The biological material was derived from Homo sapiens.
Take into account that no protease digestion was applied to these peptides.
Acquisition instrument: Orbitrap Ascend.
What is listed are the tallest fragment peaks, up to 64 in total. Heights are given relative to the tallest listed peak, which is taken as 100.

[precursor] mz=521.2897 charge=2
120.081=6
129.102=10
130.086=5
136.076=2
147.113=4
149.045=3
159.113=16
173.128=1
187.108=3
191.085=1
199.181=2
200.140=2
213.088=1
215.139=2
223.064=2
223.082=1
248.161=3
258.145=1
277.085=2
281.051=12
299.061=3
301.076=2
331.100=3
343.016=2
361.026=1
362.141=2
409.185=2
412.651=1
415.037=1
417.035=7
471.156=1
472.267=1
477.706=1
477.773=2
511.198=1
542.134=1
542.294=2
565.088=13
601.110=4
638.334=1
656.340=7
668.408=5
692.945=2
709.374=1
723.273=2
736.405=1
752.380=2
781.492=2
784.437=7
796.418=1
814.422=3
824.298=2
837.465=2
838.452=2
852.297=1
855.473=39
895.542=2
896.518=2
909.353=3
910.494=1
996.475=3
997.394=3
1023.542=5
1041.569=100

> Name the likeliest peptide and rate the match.
SVAKNFFTK (prob. 99%)

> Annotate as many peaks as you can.
120.081 immonium F | 129.102 y1-H2O+ | 130.086 y1-NH3+ | 147.113 y1+ | 159.113 a2+ | 187.108 b2+ | 248.161 y2+ | 258.145 b3+ | 409.185 internal NFF | 477.773 y8++ | 542.294 y4+ | 638.334 y5-H2O+ | 656.340 y5+ | 784.437 y6+ | 837.465 y7-H2O+ | 838.452 y7-NH3+ | 855.473 y7+ | 1041.569 precursor+

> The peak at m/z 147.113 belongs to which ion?
At m/z 147.113: y1+, corresponding to the last residue (K), charge 1+.

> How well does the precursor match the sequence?
Error -0.6 ppm vs. calculated m/z 521.2900.

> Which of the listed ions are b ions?
b2 and b3.